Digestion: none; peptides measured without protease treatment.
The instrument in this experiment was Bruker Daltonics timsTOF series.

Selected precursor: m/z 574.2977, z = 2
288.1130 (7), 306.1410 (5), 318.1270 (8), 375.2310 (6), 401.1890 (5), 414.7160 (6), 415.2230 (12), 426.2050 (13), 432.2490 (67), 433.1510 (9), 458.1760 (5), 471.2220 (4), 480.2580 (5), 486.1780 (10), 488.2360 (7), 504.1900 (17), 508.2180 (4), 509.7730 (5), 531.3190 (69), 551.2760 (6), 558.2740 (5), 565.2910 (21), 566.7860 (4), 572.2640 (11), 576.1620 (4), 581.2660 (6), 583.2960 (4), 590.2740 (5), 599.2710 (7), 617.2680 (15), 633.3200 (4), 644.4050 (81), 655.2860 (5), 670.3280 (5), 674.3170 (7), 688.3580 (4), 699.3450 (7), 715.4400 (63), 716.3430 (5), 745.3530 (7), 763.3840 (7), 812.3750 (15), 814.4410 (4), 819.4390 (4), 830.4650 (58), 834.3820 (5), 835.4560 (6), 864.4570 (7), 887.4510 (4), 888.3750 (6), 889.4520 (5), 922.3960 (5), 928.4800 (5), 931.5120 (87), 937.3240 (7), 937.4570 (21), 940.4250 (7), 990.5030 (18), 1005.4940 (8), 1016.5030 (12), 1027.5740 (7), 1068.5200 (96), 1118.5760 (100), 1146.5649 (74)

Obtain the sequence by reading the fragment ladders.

Neutral precursor mass: 1146.581 Da, from m/z 574.2977 at charge 2+.

From the C-terminus, the y series, with water plus one proton (19.018) as its origin:
y 375.2310: +356.2132 = residues not identified by this step
y 432.2490: +57.0180 = G
y 531.3190: +99.0700 = V
y 644.4050: +113.0860 = L/I
y 715.4400: +71.0350 = A
y 830.4650: +115.0250 = D
y 931.5120: +101.0470 = T
Step from the final y ion to the whole peptide (MH+): 216.08 = tentatively C + L/I, or D + T, or E + S, order unknown

b ladder, read from the N-terminal end, beginning with a proton (1.007):
b 318.1270: +317.1197 = tentatively M + W, order unknown
b 433.1510: +115.0240 = D
b 504.1900: +71.0390 = A
b 617.2680: +113.0780 = L/I
b 716.3430: +99.0750 = V
b 1016.5030: +300.1600 = residues not identified by this step
Subtracting water and the last b ion from MH+: 113.07 = L/I

Between the cleavages of b 1016.5030 and y 375.2310, by the precursor mass: 243.14 = tentatively D + K, or R + S, order unknown

What the steps support is (216.08 Da)TDALVG(243.14 Da)L; they leave the rest open. L = Leu or Ile.

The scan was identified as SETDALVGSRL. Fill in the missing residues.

216.08 = SE (calculated 216.075)
243.14 = SR (calculated 243.133)
Its calculated mass is 1146.588 Da, and the precursor gives 1146.581.

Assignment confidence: high
Explained peaks: y9 (931.5120), y6 (644.4050), y5 (531.3190), y4 (432.2490), y7 (715.4400), y8 (830.4650), p-H2O^2 (565.2910), b5 (504.1900), b6 (617.2680), b10 (1016.5030), y4-NH3 (415.2230), b5-H2O (486.1780), b4 (433.1510), b3 (318.1270), int TDA (288.1130), y3 (375.2310), b7 (716.3430)